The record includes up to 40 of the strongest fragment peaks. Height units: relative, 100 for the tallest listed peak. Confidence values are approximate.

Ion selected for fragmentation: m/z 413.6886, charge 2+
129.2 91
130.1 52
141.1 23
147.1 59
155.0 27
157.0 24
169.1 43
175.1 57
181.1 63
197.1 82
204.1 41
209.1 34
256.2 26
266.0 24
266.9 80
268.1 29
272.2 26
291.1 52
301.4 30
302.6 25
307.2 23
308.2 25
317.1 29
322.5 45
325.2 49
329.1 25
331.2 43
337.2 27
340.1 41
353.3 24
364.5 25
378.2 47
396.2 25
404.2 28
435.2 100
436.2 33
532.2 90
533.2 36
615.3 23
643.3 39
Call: LT(+79.97)PGSSGK, 99%
PTMs: phosphorylation on T2
Molecular formula: C31H56N9O15P
Error: -0.8 ppm
Taxon: Mus musculus
Ion assignments:
129.2 91 ?
130.1 52 ?
141.1 23 ?
147.1 59 y1
155.0 27 ?
157.0 24 ?
169.1 43 ?
175.1 57 ?
181.1 63 ?
197.1 82 b2-H3PO4
204.1 41 y2
209.1 34 ?
256.2 26 ?
266.0 24 ?
266.9 80 y6 2+
268.1 29 ?
272.2 26 ?
291.1 52 y3
301.4 30 ?
302.6 25 ?
307.2 23 ?
308.2 25 y7-H3PO4 2+
317.1 29 ?
322.5 45 ?
325.2 49 ?
329.1 25 ?
331.2 43 ?
337.2 27 ?
340.1 41 ?
353.3 24 ?
364.5 25 ?
378.2 47 y4
396.2 25 ?
404.2 28 ?
435.2 100 y5
436.2 33 y5 isotope
532.2 90 y6
533.2 36 y6 isotope
615.3 23 y7-H3PO4
643.3 39 ?

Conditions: The sample originates from Mus musculus. MS used: Orbitrap Fusion Lumos. Expect fragment mass errors of up to 0.5 m/z.